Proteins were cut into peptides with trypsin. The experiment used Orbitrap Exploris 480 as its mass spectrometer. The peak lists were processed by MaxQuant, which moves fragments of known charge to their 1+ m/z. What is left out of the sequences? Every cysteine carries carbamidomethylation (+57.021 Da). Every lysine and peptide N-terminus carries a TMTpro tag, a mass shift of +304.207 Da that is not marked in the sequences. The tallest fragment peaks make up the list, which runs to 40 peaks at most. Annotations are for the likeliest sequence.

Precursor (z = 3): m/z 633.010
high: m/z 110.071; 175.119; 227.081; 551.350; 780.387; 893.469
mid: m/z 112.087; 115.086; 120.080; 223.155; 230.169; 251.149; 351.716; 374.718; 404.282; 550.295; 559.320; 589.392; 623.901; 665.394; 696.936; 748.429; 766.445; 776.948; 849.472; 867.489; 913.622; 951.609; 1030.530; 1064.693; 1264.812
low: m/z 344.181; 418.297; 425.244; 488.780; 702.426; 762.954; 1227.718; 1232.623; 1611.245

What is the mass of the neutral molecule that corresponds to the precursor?
Using (m/z − 1.00728) × 3, the mass is 1896.008 Da.

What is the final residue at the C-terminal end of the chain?
Arginine, written R.

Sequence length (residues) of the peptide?
Its length is 13 residues.

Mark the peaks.
175.119 = y1 +R, 550.295 = y4 +LFD, 780.387 = y6 +TE, 893.469 = y7 +L, 1030.530 = y8 +H, 1232.623 = y10 +TT, 404.282 = b1 +V, 551.350 = b2 +F, 665.394 = b3 +N, 766.445 = b4 +T, 867.489 = b5 +T, 559.320 = b7++ +HL, 748.429 = b4-H2O, 849.472 = b5-H2O, 223.155 = internal HL-CO, 251.149 = internal HL, 344.181 = internal LTE, 110.071 = imm H, 112.087 = imm R-NH3, 120.080 = imm F

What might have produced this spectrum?
VFNTTHLTELFDR
Est. probability: 99%

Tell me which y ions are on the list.
y1, y4, y6, y7, y8 and y10.

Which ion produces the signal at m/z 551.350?
The ion at m/z 551.350 is b2, corresponding to the first 2 residues (VF), charge 1+.

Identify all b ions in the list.
b1, b2, b3, b4, b5 and b7.